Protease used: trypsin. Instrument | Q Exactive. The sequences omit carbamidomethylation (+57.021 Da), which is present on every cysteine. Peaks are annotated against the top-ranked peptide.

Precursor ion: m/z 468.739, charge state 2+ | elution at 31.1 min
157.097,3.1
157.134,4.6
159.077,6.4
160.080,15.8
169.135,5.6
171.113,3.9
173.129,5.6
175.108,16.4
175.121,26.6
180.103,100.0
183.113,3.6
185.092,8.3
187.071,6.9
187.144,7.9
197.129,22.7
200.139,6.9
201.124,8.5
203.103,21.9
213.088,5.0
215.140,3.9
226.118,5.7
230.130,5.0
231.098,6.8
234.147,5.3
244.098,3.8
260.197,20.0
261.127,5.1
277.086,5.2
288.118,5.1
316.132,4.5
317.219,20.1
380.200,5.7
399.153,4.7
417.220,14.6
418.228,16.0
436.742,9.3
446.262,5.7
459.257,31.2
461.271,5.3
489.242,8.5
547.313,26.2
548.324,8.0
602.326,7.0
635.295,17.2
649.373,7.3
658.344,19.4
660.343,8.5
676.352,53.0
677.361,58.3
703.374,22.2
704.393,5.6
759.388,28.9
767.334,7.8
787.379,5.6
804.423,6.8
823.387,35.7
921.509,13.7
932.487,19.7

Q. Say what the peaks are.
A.
b2-CH4SO+: 197.129
y2+: 260.197
b2+: 261.127
int TEG: 288.118
y3+: 317.219
p-CH4SO++: 436.742
y4+: 446.262
y5+: 547.313
y6-H2O+: 658.344
y6+: 676.352
y7-CH4SO+: 759.388
y7+: 823.387

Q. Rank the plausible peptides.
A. LM[+15.9949]ETEGLK
Probability correct: 99%

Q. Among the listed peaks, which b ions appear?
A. b2.

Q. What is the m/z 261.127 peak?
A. m/z 261.127: b2+, the first 2 residues (LM), charge 1+.

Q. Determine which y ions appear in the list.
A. y2, y3, y4, y5, y6 and y7.

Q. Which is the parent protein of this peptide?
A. Triose phosphate/phosphate translocator (Tpt1, B8C697, Thalassiosira pseudonana), residues 259 to 266; it is shared, with other genes numbering 2.